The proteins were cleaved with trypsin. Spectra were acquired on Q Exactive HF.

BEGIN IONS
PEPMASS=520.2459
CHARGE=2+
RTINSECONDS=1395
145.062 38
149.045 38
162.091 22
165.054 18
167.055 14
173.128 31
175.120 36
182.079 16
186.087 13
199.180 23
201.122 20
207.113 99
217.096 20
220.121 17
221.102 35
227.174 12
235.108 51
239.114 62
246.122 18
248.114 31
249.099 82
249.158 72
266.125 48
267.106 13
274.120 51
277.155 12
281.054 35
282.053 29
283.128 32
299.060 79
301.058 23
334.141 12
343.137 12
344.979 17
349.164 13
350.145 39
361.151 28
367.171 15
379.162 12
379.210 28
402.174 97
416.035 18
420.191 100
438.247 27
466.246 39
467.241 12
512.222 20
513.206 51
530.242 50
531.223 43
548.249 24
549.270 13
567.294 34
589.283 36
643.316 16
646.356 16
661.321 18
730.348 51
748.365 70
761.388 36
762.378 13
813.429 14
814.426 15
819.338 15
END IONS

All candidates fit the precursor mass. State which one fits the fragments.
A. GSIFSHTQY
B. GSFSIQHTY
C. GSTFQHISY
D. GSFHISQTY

Candidate B. b and y ions matched: 4 for A, 8 for B, 2 for C and 4 for D.

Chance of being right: 99%
What each peak is:
145.062: b2
182.079: y1
274.120: b3-H2O
283.128: y2
349.164: internal-QHT-H2O
361.151: b4-H2O
367.171: internal-QHT
379.162: b4
379.210: internal-IQH
402.174: y3-H2O
420.191: y3
466.246: internal-SIQH
530.242: y4-H2O
531.223: y4-NH3
548.249: y4
643.316: y5-H2O
661.321: y5
730.348: y6-H2O
748.365: y6